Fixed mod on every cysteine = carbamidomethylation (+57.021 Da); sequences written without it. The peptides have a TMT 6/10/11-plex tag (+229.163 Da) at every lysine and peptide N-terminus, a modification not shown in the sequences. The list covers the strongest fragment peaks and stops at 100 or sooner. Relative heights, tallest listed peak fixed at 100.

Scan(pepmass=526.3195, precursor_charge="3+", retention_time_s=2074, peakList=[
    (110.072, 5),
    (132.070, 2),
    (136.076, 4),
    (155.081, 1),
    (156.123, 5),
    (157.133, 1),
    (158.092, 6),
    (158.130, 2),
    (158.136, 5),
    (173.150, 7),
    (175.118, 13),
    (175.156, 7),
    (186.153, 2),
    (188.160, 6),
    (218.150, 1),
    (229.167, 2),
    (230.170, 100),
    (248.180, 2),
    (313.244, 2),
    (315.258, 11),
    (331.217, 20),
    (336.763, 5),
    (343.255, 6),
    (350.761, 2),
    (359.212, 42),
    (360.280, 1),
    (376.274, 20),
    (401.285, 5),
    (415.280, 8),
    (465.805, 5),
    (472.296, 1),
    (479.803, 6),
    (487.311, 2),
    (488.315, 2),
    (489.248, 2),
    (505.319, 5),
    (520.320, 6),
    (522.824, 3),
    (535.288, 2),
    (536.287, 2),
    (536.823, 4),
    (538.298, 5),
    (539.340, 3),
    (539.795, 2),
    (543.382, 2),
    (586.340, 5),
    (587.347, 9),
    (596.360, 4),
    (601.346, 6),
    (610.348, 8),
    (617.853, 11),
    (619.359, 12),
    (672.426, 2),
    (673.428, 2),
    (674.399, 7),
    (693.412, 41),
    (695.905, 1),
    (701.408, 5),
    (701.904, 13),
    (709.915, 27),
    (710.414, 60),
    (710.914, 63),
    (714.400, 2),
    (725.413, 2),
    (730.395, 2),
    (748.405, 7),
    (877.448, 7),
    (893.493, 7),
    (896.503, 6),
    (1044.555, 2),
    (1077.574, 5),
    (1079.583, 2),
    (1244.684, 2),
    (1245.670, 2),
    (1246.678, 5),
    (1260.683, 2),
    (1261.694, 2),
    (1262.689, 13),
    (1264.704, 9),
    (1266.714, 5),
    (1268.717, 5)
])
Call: IKEENEK [secure]
Calculated monoisotopic mass: 1575.9441 Da
Error: -4.7 ppm
Share of listed intensity explained: 30%
Backbone bonds with an ion: 6 of 6
Measured neutral mass: 1575.937 Da
Order taken from the database: none
Ions assigned:
230.170	intact tag
315.258	a1
343.255	b1
350.761	b2++
376.274	y1
415.280	b3++
479.803	b4++
487.311	y2-H2O
505.319	y2
520.320	parent-H2O+++
536.823	b5++
601.346	b6++
617.853	y6++
619.359	y3
730.395	y4-H2O
748.405	y4
877.448	y5

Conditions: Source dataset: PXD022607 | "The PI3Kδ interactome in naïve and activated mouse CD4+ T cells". Source species: Mus musculus. Sample details: material: CD4+ T cell blasts; extract: streptavidin affinity purification; mixed: p110δ-AviTag vs control pull-down, unstimulated vs TCR-stimulated. Enzyme: trypsin. For these measurements the instrument was Q Exactive Plus and fragmentation was done by HCD.